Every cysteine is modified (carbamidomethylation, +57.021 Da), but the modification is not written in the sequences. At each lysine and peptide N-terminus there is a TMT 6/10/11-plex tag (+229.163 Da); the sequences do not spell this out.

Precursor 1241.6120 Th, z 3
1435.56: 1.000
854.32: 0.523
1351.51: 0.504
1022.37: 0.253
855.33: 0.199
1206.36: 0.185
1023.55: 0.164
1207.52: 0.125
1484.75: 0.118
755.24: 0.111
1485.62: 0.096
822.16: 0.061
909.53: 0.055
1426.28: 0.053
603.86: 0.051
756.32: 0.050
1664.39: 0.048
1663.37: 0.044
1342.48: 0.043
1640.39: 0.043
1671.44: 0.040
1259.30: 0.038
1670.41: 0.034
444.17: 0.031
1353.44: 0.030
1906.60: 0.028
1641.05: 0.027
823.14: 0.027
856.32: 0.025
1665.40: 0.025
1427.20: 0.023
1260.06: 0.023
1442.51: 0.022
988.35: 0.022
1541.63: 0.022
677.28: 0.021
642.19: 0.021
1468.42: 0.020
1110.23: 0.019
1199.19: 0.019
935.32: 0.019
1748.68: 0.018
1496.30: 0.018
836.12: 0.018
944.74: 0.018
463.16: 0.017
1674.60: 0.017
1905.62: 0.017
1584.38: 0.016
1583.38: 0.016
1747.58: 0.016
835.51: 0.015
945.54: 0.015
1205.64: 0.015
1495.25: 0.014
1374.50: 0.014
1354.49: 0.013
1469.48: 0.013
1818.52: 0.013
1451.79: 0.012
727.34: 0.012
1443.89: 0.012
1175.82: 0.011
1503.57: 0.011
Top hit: TLPTLVPAPPSAEDESAFSDDFPSSLDEDSK, probability 0.99
PTMs: only the fixed ones; Cleavages seen: 10 of 30; From protein: Ankyrin-2 (Ank2, Q8C8R3); Position in protein: 3261-3291; Taxon: Mus musculus
Identified fragments: 1435.56 -> y25²⁺, 854.32 -> b6, 1351.51 -> b24²⁺ or y23²⁺, 1022.37 -> y7 or b8, 855.33 -> b6 iso1, 1206.36 -> y9, 1207.52 -> y9 iso1, 1484.75 -> y26²⁺, 755.24 -> b5, 822.16 -> y5, 603.86 -> y9²⁺, 756.32 -> b5 iso1, 1640.39 -> y29²⁺, 1671.44 -> y13 iso1, 1670.41 -> y13, 444.17 -> b2, 1353.44 -> y10, 823.14 -> y5 iso1, 988.35 -> y16²⁺, 677.28 -> y10²⁺, 642.19 -> b4, 935.32 -> y6, 1354.49 -> y10 iso1

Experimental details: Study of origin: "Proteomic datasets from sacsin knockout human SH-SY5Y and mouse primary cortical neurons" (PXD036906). Species of origin: Mus musculus. The sample was digested using trypsin. Fragmentation = CID. MS2 resolution: low (0.5 m/z tolerance).